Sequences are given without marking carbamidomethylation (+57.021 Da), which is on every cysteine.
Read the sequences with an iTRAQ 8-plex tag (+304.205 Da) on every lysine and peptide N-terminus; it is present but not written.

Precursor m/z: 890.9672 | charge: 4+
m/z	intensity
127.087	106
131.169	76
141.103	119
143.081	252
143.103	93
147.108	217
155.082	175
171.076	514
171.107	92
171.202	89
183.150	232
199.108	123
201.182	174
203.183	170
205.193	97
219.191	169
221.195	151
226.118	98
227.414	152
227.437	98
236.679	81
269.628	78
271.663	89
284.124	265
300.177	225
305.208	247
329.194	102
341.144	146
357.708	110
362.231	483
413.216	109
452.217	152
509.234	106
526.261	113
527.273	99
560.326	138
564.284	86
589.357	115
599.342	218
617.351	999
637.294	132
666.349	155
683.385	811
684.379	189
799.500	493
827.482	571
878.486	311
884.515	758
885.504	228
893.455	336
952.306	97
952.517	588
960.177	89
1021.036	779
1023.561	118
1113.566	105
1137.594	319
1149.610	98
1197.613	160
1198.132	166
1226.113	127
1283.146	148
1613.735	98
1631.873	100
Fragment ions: {"329.194": "y3 +GPR", "683.385": "y7", "952.517": "y10 +P(ox)GV", "1023.561": "y11 +A", "1137.594": "y13 +GG", "878.486": "y16++ +KGE", "1021.036": "y19++ +P(ox)GD", "1113.566": "y21++ +GQ", "1197.613": "y23++ +PA", "1226.113": "y24++ +G", "362.231": "b1 +G", "560.326": "b3 +PT", "617.351": "b4 +G", "827.482": "b6 +PI", "884.515": "b7 +G", "666.349": "y7-NH3", "599.342": "b4-H2O", "1149.610": "b10-H2O", "589.357": "a4", "127.087": "internal GP-CO", "143.081": "internal GP(ox)-CO", "155.082": "internal GP", "171.076": "internal GP(ox)", "199.108": "internal PT", "226.118": "internal GPA", "284.124": "internal GP(ox)P(ox)", "341.144": "internal GP(ox)P(ox)G", "509.234": "internal P(ox)P(ox)GPAG"}
Top candidate: GPTGPIGP(ox)P(ox)GPAGQP(ox)GDKGEGGAP(ox)GVP(ox)GIAGPR (doubtful, 35%)
Measured neutral mass: 3559.840 Da

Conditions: Sampled organism(s): Capra hircus. The proteins were cleaved with trypsin. The instrument in this experiment was Q Exactive HF.